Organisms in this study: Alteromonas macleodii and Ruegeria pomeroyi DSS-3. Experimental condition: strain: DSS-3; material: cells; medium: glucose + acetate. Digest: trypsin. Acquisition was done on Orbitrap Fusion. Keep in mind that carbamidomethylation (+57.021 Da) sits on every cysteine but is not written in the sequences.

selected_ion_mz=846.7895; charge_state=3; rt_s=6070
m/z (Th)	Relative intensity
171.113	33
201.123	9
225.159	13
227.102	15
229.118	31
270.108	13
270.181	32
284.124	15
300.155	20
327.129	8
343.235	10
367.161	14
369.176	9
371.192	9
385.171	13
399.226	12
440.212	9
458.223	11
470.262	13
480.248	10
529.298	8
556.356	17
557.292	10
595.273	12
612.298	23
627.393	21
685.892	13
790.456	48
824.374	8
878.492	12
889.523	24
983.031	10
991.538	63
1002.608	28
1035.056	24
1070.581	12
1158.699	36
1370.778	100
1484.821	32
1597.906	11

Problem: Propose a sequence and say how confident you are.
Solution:
  GLVEASPEGTLNPDGVLVYAGRPVK [99%]

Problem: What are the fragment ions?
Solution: y13 1370.778, y19++ 991.538, y7 790.456, y11 1158.699, b2 171.113, y14 1484.821, b3 270.181, internal-VE 229.118, y9 1002.608, y8 889.523, y20++ 1035.056, internal-PEGTLN 612.298, y6 627.393, internal-VEA 300.155, y5 556.356, internal-PE 227.102, internal-PEG 284.124, internal-PDG 270.108, b5 470.262, internal-EASP 385.171, y13++ 685.892, y17++ 878.492, b4 399.226, y21++ 1070.581, y15 1597.906, y3 343.235, b6 557.292, y19-NH3++ 983.031, internal-PDGV 369.176, internal-VE-CO 201.123, internal-LNPD 440.212, a6 529.298, internal-NPD 327.129